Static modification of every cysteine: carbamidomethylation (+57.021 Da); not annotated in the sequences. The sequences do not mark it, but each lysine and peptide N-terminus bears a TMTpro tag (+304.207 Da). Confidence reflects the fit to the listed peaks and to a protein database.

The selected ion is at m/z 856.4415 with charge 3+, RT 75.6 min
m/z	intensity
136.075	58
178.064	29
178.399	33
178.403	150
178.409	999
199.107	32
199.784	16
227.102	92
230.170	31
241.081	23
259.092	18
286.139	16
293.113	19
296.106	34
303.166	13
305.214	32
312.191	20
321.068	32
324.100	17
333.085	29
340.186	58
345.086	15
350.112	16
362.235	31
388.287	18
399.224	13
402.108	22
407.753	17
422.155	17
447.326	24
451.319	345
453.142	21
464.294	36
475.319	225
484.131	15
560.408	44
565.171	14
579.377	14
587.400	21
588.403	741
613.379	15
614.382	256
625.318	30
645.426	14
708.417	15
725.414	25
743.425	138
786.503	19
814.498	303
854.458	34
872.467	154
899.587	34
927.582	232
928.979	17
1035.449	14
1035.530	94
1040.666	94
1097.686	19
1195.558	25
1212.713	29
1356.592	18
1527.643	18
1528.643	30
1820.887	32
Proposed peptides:
1. GLIPEIIGDCCYEEYK, weak
2. GILPEIIGDCCYEEYK, weak
These differ only by I and L, which have the same mass.
Peaks accounted for, taking the likeliest candidate:
136.075	58	immonium Y
178.064	29	unknown
178.399	33	unknown
178.403	150	unknown
178.409	999	unknown
199.107	32	PE-CO internal
199.784	16	unknown
227.102	92	PE internal
230.170	31	unknown
241.081	23	EE-H2O internal
259.092	18	EE internal
286.139	16	IGD internal
293.113	19	YE internal
296.106	34	CY-CO internal
303.166	13	unknown
305.214	32	whole tag
312.191	20	unknown
321.068	32	CC internal
324.100	17	CY internal
333.085	29	GDC internal
340.186	58	IPE internal
345.086	15	unknown
350.112	16	unknown
362.235	31	b1
388.287	18	unknown
399.224	13	IIGD internal
402.108	22	unknown
407.753	17	unknown
422.155	17	YEE internal
447.326	24	a2
451.319	345	y1
453.142	21	CYE internal
464.294	36	unknown
475.319	225	b2
484.131	15	CCY internal
560.408	44	a3
565.171	14	unknown
579.377	14	unknown
587.400	21	unknown
588.403	741	b3
613.379	15	unknown
614.382	256	y2
625.318	30	PEIIGD internal
645.426	14	unknown
708.417	15	unknown
725.414	25	y3-H2O
743.425	138	y3
786.503	19	a5
814.498	303	b5
854.458	34	y4-H2O
872.467	154	y4
899.587	34	a6
927.582	232	b6
928.979	17	unknown
1035.449	14	unknown
1035.530	94	y5
1040.666	94	b7
1097.686	19	b8
1195.558	25	y6
1212.713	29	b9
1356.592	18	unknown
1527.643	18	y9
1528.643	30	y9 iso1
1820.887	32	unknown

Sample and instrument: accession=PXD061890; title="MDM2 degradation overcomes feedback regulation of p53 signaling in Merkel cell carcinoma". The sample was taken from Homo sapiens. Proteins were cut into peptides with trypsin. Measured on Orbitrap Fusion Lumos (HCD).